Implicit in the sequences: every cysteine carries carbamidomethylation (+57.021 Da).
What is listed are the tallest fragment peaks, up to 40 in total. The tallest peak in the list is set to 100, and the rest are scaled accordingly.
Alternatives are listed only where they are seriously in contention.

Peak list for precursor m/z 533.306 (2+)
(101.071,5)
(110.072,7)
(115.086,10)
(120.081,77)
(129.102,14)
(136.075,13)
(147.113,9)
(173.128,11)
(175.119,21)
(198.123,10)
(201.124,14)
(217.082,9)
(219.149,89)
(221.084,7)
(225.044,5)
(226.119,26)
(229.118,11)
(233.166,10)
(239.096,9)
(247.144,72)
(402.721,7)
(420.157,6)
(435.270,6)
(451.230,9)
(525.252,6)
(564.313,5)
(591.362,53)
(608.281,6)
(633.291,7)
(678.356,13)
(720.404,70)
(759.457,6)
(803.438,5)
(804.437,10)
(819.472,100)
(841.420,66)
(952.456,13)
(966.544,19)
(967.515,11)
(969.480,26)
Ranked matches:
1. VFVEGVLFR, 0.99
Modified residues: none | Elemental formula: C52H80N12O12 | Matched intensity: 61% | Measured neutral mass: 1064.597 Da | Residues the ladder does not order: G5-V6, L7-F8
Assigned peaks:
(101.071,5) [n/a]
(110.072,7) [n/a]
(115.086,10) [n/a]
(120.081,77) [immonium F]
(129.102,14) [n/a]
(136.075,13) [n/a]
(147.113,9) [n/a]
(173.128,11) [n/a]
(175.119,21) [y1]
(198.123,10) [n/a]
(201.124,14) [int. VE-CO]
(217.082,9) [n/a]
(219.149,89) [a2]
(221.084,7) [n/a]
(225.044,5) [n/a]
(226.119,26) [n/a]
(229.118,11) [int. VE]
(233.166,10) [n/a]
(239.096,9) [n/a]
(247.144,72) [b2]
(402.721,7) [n/a]
(420.157,6) [n/a]
(435.270,6) [y3]
(451.230,9) [n/a]
(525.252,6) [n/a]
(564.313,5) [n/a]
(591.362,53) [y5]
(608.281,6) [n/a]
(633.291,7) [n/a]
(678.356,13) [n/a]
(720.404,70) [y6]
(759.457,6) [n/a]
(803.438,5) [n/a]
(804.437,10) [n/a]
(819.472,100) [y7]
(841.420,66) [n/a]
(952.456,13) [n/a]
(966.544,19) [y8]
(967.515,11) [n/a]
(969.480,26) [n/a]

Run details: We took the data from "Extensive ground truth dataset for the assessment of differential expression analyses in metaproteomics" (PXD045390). Digested with trypsin. Spectra were recorded on Orbitrap Exploris 480 using HCD fragmentation.